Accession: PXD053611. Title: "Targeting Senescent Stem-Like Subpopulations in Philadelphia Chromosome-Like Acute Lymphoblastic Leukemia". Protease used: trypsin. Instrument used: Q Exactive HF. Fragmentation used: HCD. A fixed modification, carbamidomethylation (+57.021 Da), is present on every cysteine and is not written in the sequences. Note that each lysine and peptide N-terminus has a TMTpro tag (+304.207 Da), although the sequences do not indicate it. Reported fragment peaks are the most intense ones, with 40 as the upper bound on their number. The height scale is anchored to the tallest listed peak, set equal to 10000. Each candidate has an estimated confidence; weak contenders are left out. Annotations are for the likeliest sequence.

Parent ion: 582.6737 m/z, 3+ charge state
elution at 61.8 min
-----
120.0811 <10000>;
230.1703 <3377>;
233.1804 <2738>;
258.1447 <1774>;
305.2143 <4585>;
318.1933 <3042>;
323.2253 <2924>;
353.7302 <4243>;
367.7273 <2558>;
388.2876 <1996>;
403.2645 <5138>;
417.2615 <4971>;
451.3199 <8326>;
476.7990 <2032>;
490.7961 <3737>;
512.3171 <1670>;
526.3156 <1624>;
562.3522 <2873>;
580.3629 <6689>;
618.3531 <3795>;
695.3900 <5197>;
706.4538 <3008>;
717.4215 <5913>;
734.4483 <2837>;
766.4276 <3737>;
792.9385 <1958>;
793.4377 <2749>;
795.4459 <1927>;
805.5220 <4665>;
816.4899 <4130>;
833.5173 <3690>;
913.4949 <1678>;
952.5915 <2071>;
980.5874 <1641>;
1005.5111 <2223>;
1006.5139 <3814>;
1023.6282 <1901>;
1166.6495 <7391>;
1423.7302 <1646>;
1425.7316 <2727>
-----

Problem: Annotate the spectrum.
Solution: 120.08 Imm-F; 305.21 intact tag; 318.19 b3++; 367.73 b4++; 417.26 b5++; 451.32 y1; 490.80 b6++; 526.32 b7++; 562.35 y2-H2O; 580.36 y2; 618.35 b3-NH3; 695.39 y3; 706.45 a4; 717.42 b4-NH3; 734.45 b4; 766.43 y4; 805.52 a5; 816.49 b5-NH3; 833.52 b5; 913.49 y5; 952.59 a6; 980.59 b6; 1166.65 b8

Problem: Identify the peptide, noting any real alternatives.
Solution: RSSVVFADEK
Confidence: firm
Next best: none close

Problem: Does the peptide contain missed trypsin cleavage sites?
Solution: 1 found, after R1.